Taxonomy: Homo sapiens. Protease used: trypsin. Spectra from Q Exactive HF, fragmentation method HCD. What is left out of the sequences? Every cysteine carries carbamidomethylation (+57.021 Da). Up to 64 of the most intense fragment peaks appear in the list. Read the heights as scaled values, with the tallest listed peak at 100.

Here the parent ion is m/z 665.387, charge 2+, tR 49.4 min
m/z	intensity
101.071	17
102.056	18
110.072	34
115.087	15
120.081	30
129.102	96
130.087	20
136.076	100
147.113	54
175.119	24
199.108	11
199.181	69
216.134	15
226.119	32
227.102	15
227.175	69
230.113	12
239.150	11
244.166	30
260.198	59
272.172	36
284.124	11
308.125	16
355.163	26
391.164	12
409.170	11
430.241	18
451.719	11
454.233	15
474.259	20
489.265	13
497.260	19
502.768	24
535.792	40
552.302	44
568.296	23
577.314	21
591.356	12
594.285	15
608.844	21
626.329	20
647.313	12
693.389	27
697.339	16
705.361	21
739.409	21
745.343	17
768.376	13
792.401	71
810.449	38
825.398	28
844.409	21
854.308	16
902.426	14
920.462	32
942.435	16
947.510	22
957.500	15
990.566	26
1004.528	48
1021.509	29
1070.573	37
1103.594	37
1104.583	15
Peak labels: y1-18 = 129.102, a2 = 199.181, b2 = 227.175, y2 = 260.198, y1 = 147.113, y9 = 1004.528, y10^2+ = 552.302, b10^2+ = 535.792, y7 = 810.449, y10 = 1103.594, b10 = 1070.573, imm. H = 110.072, y9^2+ = 502.768, y8 = 947.510, y6 = 739.409, y11^2+ = 608.844, y1-17 = 130.087, y8^2+ = 474.259, y5 = 626.329, y4 = 489.265, b6 = 591.356
Match: ILVGHALHNDLK (confidence 99%)
Elemental formula: C60H100N18O16 | Share of listed intensity explained: 46% | Protein: RNA exonuclease 4 (REXO4, Q9GZR2) | Protein's organism: Homo sapiens | Observed mass: 1328.759 Da